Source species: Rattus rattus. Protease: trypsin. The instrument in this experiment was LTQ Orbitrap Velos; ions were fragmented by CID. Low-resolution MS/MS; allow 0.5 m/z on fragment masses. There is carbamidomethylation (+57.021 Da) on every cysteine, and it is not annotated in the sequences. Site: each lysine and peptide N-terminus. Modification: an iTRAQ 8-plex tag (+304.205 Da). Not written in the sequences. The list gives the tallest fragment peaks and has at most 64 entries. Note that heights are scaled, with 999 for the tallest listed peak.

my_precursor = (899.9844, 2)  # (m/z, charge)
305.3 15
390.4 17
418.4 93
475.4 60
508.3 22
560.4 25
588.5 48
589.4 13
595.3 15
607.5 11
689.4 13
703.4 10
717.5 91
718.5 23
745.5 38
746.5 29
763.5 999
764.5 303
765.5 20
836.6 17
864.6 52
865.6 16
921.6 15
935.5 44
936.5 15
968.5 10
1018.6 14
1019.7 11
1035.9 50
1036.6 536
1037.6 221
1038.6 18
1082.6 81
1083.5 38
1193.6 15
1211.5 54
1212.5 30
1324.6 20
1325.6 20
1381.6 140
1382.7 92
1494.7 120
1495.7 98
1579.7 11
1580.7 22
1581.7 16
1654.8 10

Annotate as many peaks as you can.
508.3 → y4
763.5 → y7 +PAS
935.5 → y9 +GD
1082.6 → y10 +F
1211.5 → y11 +E
1381.6 → y13 +GL
418.4 → b1 +L
475.4 → b2 +G
588.5 → b3 +L
717.5 → b4 +E
864.6 → b5 +F
1036.6 → b7 +GD
745.5 → y7-H2O
1018.6 → b7-H2O
390.4 → a1
560.4 → a3
589.4 → b3 13C
718.5 → b4 13C
764.5 → y7 13C
865.6 → b5 13C
936.5 → y9 13C
1019.7 → b7-H2O 13C
1037.6 → b7 13C
1083.5 → y10 13C
1212.5 → y11 13C
1382.7 → y13 13C

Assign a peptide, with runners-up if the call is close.
LGLEFGDPASSVFR (very strong, 99%)

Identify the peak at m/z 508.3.
At m/z 508.3 the ion is y4, which denotes the last 4 residues (SVFR), charge 1+.

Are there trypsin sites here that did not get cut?
There are none.